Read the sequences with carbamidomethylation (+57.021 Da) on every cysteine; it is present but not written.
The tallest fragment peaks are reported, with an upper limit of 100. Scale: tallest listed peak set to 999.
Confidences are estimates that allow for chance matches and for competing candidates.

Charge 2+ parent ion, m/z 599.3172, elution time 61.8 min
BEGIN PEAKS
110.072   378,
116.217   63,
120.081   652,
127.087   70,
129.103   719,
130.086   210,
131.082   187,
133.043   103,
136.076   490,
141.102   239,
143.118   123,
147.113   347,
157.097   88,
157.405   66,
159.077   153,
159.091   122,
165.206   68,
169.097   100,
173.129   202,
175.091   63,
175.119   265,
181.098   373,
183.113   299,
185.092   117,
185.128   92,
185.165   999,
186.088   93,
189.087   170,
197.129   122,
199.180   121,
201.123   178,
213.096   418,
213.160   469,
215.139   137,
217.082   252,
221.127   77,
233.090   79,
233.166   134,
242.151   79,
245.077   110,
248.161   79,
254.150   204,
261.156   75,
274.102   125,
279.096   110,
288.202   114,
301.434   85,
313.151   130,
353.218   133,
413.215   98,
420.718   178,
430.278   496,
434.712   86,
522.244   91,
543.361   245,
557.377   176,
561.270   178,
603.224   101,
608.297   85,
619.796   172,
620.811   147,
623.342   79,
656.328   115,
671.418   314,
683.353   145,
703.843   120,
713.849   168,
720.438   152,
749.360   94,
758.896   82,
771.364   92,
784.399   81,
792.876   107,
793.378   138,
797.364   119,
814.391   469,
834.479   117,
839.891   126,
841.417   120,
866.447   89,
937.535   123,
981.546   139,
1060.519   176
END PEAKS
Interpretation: SEFNYGLVIR
Probability correct: 0.90
Matched intensity: 17%
Bonds covered: 6 of 9
Protein match: isoleucine--tRNA ligase (iars2, F1QUQ0)
Location: 744-753
Organism: Danio rerio
Precursor neutral mass: 1196.620 Da
Specificity: one end was not made by the enzyme
Residues the ladder does not order: S1-E2, G6-V8
Ion assignments: {"120.081": "imm. F", "136.076": "imm. Y", "175.119": "y1", "189.087": "a2", "217.082": "b2", "288.202": "y2", "557.377": "y5", "720.438": "y6", "834.479": "y7", "981.546": "y8"}

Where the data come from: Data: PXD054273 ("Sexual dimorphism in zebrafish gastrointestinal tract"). Organism: Danio rerio. The sample: material: gastrointestinal tract. The proteins underwent trypsin digestion. Recorded with HCD fragmentation (instrument: Q Exactive HF).